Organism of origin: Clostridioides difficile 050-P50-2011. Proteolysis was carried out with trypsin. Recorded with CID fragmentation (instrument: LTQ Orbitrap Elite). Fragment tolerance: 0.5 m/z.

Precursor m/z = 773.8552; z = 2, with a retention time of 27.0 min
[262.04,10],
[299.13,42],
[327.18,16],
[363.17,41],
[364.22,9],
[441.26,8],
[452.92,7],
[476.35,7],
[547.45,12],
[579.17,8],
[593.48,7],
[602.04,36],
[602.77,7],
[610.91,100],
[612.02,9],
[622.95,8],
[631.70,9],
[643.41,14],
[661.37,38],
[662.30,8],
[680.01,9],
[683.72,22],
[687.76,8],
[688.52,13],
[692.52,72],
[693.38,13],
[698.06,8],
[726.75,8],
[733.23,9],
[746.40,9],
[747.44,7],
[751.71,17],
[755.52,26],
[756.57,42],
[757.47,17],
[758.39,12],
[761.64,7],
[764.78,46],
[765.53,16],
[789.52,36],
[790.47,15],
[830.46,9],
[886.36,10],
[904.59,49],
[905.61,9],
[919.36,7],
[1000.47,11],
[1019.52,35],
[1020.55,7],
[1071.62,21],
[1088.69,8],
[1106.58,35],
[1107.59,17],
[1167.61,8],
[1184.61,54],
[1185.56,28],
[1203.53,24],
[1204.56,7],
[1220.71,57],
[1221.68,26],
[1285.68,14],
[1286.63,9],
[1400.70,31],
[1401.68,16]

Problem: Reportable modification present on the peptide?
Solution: No, nothing to report.

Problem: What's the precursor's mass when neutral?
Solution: (m/z − 1.00728) × 2 = 1545.696 Da.

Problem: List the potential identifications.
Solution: YYNSDDKNAITDK
Assignment confidence: secure, 99%

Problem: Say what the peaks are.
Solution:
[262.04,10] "unassigned",
[299.13,42] "a2",
[327.18,16] "b2",
[363.17,41] "y3",
[364.22,9] "y3 M+1",
[441.26,8] "b3",
[452.92,7] "y8++",
[476.35,7] "y4",
[547.45,12] "y5",
[579.17,8] "unassigned",
[593.48,7] "unassigned",
[602.04,36] "y11-H2O++",
[602.77,7] "unassigned",
[610.91,100] "y11++",
[612.02,9] "unassigned",
[622.95,8] "unassigned",
[631.70,9] "unassigned",
[643.41,14] "unassigned",
[661.37,38] "y6",
[662.30,8] "y6 M+1",
[680.01,9] "unassigned",
[683.72,22] "unassigned",
[687.76,8] "unassigned",
[688.52,13] "unassigned",
[692.52,72] "y12++",
[693.38,13] "unassigned",
[698.06,8] "unassigned",
[726.75,8] "unassigned",
[733.23,9] "unassigned",
[746.40,9] "unassigned",
[747.44,7] "unassigned",
[751.71,17] "unassigned",
[755.52,26] "unassigned",
[756.57,42] "unassigned",
[757.47,17] "unassigned",
[758.39,12] "unassigned",
[761.64,7] "unassigned",
[764.78,46] "prec-H2O++",
[765.53,16] "unassigned",
[789.52,36] "y7",
[790.47,15] "y7 M+1",
[830.46,9] "unassigned",
[886.36,10] "b7",
[904.59,49] "y8",
[905.61,9] "y8 M+1",
[919.36,7] "unassigned",
[1000.47,11] "b8",
[1019.52,35] "y9",
[1020.55,7] "y9 M+1",
[1071.62,21] "b9",
[1088.69,8] "y10-H2O",
[1106.58,35] "y10",
[1107.59,17] "y10 M+1",
[1167.61,8] "b10-NH3",
[1184.61,54] "b10",
[1185.56,28] "b10 M+1",
[1203.53,24] "y11-NH3",
[1204.56,7] "y11-NH3 M+1",
[1220.71,57] "y11",
[1221.68,26] "y11 M+1",
[1285.68,14] "b11",
[1286.63,9] "b11 M+1",
[1400.70,31] "b12",
[1401.68,16] "b12 M+1"

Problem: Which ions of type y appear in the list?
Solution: y3, y4, y5, y6, y7, y8, y9, y10, y11 and y12.

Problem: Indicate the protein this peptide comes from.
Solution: Precursor of the S-layer proteins (slpA, Q183M8), residues 405 to 417.

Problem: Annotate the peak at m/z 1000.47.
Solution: m/z 1000.47 corresponds to b8, i.e. the first 8 residues (YYNSDDKN), charge 1+.

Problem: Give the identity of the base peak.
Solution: m/z 610.91 = y11++; the last 11 residues (NSDDKNAITDK), charge 2+.